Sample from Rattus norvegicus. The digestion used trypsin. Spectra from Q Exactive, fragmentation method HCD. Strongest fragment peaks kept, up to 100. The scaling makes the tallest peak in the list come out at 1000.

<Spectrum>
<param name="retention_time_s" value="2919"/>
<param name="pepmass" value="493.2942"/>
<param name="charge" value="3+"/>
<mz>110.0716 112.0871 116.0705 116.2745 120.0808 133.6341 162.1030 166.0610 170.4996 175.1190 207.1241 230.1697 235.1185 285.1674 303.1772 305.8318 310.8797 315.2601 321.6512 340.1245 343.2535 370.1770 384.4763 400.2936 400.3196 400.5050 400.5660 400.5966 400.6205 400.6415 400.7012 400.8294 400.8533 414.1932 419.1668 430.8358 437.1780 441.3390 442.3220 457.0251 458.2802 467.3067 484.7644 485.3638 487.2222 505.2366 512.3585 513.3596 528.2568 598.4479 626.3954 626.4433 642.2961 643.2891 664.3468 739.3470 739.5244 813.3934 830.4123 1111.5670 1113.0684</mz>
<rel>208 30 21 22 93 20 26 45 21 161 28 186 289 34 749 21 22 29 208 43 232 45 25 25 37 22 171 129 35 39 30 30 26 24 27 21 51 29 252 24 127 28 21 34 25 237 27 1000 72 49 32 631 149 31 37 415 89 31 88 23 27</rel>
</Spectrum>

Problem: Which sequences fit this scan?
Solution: (tmt)-LVALIPHSDQR (99%)

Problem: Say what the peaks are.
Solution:
- 110.07: imm(H)
- 112.09: imm(R-NH3)
- 175.12: y1
- 207.12: internal-PH-CO
- 230.17: intact tag
- 235.12: internal-PH
- 285.17: y2-H2O
- 303.18: y2
- 315.26: a1
- 321.65: y5++
- 340.12: internal-HSD
- 343.25: b1
- 370.18: y6++
- 437.18: internal-PHSD
- 442.32: b2
- 485.36: a3
- 487.22: y4-H2O
- 505.24: y4
- 513.36: b3
- 598.45: a4
- 626.44: b4
- 642.30: y5
- 739.35: y6
- 739.52: b5

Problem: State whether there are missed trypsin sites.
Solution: No missed cleavages.

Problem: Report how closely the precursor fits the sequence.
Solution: Theoretical m/z = 493.2945, thus error = -0.5 ppm.

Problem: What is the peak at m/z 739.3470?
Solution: At m/z 739.3470: y6, corresponding to the last 6 residues (PHSDQR), charge 1+.